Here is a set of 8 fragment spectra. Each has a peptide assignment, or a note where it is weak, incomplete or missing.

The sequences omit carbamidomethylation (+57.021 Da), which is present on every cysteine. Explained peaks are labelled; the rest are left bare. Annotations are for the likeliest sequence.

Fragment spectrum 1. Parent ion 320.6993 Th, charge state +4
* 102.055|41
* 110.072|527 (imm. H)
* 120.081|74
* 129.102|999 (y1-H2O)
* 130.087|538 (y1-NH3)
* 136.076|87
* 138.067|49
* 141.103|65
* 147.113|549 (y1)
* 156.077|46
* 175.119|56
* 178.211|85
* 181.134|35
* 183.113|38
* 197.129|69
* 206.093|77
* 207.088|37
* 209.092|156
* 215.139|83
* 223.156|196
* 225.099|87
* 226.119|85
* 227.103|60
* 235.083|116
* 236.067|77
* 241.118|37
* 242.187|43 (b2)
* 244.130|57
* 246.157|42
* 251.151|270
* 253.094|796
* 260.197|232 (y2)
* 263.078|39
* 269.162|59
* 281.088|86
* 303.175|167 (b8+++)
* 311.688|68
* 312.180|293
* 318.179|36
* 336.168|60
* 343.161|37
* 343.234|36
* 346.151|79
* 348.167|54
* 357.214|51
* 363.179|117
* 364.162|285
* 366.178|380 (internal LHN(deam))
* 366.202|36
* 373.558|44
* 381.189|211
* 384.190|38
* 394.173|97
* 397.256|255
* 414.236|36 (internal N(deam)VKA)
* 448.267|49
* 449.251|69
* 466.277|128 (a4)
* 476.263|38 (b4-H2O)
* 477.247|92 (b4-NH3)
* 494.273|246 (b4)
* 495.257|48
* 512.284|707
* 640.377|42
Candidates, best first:
1. KLHN(deam)VKADIIK (prob. 99%)
Residues the ladder does not order: K1-L2, H3-N4, V5-D8

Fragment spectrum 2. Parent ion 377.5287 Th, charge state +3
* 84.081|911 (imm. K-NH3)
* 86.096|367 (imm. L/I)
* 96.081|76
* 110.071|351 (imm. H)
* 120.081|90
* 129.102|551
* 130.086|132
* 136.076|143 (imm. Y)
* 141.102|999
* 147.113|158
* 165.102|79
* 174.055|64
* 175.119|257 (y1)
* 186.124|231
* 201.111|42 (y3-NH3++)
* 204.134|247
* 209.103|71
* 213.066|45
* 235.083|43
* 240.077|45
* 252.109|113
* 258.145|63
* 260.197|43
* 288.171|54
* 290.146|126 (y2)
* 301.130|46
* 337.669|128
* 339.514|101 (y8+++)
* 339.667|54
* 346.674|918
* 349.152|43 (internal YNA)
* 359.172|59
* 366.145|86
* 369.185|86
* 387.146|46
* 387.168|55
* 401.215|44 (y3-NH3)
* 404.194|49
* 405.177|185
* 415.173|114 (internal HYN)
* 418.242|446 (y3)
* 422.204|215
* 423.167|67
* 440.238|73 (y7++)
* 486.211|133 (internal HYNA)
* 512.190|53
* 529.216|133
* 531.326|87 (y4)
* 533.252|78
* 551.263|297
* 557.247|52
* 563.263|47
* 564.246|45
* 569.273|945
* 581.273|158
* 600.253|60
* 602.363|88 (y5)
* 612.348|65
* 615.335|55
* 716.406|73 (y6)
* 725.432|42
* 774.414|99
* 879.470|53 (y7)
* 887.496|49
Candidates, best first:
1. (ac)-AHYNALKDR with an M+1 precursor (prob. 90%)
Residues the ladder does not order: none

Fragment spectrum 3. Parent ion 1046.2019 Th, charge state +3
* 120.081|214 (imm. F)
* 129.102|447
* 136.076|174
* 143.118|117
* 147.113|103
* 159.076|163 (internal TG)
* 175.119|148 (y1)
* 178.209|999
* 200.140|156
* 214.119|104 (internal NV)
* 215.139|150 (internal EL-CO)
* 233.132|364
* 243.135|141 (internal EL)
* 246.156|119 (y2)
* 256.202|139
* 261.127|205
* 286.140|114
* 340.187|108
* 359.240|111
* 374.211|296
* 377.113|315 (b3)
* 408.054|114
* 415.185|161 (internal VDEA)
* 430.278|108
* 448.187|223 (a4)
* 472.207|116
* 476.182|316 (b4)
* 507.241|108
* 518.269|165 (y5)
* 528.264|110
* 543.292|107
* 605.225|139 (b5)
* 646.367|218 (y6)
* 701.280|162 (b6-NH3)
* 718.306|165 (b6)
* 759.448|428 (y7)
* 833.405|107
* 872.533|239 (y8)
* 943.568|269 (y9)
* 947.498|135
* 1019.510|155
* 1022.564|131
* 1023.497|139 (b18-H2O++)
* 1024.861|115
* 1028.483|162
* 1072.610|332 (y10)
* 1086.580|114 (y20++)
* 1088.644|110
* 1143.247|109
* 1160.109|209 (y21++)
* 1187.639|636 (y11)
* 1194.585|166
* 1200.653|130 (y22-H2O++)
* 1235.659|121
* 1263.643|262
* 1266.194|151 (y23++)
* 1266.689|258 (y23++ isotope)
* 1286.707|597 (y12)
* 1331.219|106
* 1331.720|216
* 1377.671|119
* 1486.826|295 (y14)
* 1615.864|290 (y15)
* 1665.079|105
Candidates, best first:
1. M(ox)DNVELVFEKDALESIVDEAILKNTGAR with an M+1 precursor (prob. 99%)
Residues the ladder does not order: M1-N3, E9-L13, S15-I16, N24-G26

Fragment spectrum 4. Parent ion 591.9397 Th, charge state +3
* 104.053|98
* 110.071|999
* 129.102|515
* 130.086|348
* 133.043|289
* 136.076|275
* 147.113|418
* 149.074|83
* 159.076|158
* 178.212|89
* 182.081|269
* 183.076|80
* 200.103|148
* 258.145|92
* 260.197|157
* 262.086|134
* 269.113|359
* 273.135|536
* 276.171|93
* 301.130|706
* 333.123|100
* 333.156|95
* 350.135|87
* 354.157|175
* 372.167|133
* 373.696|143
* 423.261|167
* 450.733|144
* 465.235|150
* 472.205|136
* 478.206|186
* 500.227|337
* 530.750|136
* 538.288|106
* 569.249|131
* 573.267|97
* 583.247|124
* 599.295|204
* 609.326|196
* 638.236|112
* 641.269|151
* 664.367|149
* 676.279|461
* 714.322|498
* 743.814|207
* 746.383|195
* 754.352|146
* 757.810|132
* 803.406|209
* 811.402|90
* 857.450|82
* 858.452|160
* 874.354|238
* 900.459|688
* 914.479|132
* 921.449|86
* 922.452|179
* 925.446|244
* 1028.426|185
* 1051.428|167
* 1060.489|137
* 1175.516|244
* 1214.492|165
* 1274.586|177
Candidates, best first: no confident match

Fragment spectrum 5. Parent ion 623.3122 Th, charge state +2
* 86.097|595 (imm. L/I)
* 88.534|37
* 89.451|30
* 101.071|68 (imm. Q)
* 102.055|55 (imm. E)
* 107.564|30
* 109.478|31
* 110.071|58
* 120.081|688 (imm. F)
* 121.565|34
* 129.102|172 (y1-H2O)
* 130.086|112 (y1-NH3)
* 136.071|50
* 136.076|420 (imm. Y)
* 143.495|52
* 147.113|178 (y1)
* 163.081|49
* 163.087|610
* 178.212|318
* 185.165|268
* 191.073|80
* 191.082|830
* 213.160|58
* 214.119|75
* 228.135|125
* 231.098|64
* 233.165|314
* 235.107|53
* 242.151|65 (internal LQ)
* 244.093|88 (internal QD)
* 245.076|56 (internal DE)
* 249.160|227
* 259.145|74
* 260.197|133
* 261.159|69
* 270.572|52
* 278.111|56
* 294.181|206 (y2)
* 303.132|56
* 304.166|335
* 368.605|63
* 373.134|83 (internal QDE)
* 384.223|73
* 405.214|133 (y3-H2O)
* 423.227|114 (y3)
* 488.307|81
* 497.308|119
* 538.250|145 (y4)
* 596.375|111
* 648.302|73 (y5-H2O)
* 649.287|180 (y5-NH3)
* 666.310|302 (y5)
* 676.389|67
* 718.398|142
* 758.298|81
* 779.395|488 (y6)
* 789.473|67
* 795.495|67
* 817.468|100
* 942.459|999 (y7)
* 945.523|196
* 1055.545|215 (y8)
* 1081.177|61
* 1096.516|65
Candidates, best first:
1. (ac)-FIYLQDEFK with an M+1 precursor (prob. 99%)
Residues the ladder does not order: none

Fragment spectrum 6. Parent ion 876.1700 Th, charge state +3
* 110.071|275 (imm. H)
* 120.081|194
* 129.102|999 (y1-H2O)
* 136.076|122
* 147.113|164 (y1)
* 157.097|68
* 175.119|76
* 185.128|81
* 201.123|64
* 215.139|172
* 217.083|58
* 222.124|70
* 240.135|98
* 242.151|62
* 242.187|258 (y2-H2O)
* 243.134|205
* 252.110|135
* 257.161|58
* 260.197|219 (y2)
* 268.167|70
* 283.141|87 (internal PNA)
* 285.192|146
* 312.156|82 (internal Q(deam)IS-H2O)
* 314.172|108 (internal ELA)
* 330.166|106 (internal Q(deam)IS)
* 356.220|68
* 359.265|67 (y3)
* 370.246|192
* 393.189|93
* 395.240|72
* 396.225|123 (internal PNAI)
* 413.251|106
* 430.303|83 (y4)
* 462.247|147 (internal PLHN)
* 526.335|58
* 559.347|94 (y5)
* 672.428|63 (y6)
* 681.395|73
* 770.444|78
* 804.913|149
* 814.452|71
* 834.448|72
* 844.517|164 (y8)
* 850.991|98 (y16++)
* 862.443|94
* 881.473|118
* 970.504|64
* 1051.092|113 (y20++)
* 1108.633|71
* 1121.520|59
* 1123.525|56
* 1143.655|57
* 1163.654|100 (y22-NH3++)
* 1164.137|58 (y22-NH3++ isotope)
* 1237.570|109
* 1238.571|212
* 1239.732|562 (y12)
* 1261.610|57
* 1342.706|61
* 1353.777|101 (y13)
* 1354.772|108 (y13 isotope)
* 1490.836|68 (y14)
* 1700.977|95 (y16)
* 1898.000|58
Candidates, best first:
1. (ac)-LKQ(deam)ISELAPLHNPNAITAIEAVLK (prob. 55%)
2. (ac)-LKQISELAPLHNPNAITAIEAVLK with an M+1 precursor (prob. 35%)

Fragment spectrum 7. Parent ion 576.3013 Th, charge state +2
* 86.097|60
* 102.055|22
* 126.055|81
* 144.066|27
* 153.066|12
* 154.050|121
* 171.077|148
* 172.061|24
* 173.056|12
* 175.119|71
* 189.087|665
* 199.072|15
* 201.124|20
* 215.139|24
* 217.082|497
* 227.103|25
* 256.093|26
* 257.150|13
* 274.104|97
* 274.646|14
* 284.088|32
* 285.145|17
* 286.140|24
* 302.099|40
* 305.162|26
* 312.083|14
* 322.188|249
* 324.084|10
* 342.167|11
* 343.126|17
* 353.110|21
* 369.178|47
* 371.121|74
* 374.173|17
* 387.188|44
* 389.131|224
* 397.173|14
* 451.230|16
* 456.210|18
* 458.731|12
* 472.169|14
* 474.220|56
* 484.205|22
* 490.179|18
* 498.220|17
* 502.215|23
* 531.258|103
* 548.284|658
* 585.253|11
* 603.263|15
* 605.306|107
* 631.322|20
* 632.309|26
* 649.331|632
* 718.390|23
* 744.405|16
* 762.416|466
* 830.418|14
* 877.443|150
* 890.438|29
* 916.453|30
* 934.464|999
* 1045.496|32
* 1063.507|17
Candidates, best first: unknown

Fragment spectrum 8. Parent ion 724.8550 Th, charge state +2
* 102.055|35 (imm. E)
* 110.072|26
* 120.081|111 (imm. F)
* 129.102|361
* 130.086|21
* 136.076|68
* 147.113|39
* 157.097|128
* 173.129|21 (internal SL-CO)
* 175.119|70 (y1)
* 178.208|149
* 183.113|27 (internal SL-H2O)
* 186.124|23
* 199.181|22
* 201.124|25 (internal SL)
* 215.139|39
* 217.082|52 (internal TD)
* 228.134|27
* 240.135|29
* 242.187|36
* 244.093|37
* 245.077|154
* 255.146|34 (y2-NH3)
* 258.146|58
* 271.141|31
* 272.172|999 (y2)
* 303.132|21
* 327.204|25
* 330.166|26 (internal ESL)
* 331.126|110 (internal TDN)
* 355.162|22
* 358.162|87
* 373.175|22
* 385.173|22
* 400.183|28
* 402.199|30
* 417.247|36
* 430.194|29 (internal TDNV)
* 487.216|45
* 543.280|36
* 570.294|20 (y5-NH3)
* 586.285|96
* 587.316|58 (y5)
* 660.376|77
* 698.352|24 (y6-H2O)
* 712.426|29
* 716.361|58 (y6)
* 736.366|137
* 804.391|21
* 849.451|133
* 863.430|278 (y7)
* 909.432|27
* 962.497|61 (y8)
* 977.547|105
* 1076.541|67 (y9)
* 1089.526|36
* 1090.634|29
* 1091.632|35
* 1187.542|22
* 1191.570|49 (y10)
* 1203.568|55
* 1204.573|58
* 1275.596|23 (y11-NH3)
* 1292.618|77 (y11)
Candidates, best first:
1. (ac)-ITDNVFESLDPR with an M+1 precursor (prob. 90%)
Residues the ladder does not order: S8-D10

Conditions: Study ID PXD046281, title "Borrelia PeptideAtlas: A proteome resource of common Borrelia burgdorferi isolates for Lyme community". Sample from Borreliella burgdorferi. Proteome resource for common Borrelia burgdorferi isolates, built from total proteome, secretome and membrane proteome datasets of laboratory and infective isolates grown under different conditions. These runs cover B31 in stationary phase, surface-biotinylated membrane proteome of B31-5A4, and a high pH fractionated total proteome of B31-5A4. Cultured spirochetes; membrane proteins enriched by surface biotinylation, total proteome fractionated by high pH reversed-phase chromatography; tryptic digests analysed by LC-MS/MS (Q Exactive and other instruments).